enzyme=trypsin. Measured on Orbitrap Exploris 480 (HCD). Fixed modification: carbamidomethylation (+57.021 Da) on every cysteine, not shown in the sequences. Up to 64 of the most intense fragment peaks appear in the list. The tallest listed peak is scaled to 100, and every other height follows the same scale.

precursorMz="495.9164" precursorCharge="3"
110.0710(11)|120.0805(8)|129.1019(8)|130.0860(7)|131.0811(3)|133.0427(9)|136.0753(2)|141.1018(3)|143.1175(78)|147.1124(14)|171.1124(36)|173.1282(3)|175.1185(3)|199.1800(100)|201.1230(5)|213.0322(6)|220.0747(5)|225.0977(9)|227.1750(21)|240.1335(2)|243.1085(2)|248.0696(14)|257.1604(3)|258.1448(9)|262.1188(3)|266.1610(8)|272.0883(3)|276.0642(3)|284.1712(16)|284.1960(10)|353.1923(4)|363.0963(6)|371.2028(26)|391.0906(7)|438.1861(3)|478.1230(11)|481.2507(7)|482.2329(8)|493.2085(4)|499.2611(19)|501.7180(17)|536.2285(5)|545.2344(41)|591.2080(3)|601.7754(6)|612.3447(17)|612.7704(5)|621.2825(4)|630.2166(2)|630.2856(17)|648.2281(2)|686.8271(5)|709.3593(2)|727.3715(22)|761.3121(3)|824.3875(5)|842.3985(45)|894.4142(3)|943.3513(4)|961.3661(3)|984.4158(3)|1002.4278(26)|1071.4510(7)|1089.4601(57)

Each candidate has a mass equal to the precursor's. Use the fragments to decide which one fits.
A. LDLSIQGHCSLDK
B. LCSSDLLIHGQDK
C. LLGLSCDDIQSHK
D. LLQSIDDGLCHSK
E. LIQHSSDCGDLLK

C; LLGLSCDDIQSHK.

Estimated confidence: 0.99
Fragment annotation:
y1: 147.1124
y2: 284.1712
y3: 371.2028
y4: 499.2611
y5: 612.3447
y6: 727.3715
y7: 842.3985
y8: 1002.4278
y8++: 501.7180
y9: 1089.4601
y9++: 545.2344
y10++: 601.7754
y11++: 630.2856
y12++: 686.8271
b2: 227.1750
b3: 284.1960
y1-H2O: 129.1019
y1-NH3: 130.0860
y2-H2O: 266.1610
y3-H2O: 353.1923
y4-H2O: 481.2507
y4-NH3: 482.2329
y6-H2O: 709.3593
y7-H2O: 824.3875
y8-H2O: 984.4158
y8-NH3++: 493.2085
y9-H2O: 1071.4510
y9-H2O++: 536.2285
y11-H2O++: 621.2825
a2: 199.1800
int LG-CO: 143.1175
int LG: 171.1124
int LS-CO: 173.1282
int LS: 201.1230
int SC-CO: 220.0747
int SH: 225.0977
int GLS-H2O: 240.1335
int SC: 248.0696
int GLS: 258.1448
int CD: 276.0642
int SCD: 363.0963
int CDD: 391.0906
int SCDD: 478.1230
imm(H): 110.0710
imm(C(cam)): 133.0427